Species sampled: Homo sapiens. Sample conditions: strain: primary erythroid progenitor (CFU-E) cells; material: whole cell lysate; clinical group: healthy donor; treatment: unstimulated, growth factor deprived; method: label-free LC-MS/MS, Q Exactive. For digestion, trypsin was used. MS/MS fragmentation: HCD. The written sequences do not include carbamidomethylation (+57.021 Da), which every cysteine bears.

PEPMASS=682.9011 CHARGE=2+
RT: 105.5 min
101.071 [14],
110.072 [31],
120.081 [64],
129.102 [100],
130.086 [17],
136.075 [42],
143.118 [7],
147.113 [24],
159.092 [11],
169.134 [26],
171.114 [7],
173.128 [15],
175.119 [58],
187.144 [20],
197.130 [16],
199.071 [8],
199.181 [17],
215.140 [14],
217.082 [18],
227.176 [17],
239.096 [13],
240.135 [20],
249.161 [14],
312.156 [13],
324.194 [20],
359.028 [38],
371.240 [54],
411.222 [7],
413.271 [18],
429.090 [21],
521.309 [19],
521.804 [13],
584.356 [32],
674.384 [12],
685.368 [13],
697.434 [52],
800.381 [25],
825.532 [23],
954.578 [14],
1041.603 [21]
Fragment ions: y1 +R at 175.12, y3 +PV at 371.24, y5 +NV at 584.36, y6 +L at 697.43, y7 +K at 825.53, y7++ at 413.27, y8 +E at 954.58, y9 +S at 1041.60, y9++ at 521.31, b3 +[Gln->pyro-Glu]-QLV at 324.19, b4 +S at 411.22, a2 at 197.13, precursor-NH3++ at 674.38, imm Q at 101.07
Best match: [Gln->pyro-Glu]-QLVSEKLNVPVR
Posterior probability: 99%
Calculated monoisotopic mass: 1363.7823 Da; Mass error: +3.9 ppm; Matched intensity: 37%; Bond coverage: 7 of 11; Source protein: Ubiquitin-like protein 4A (UBL4A, P11441); Residues: 28-39; Organism: Homo sapiens; Neutral mass: 1363.788 Da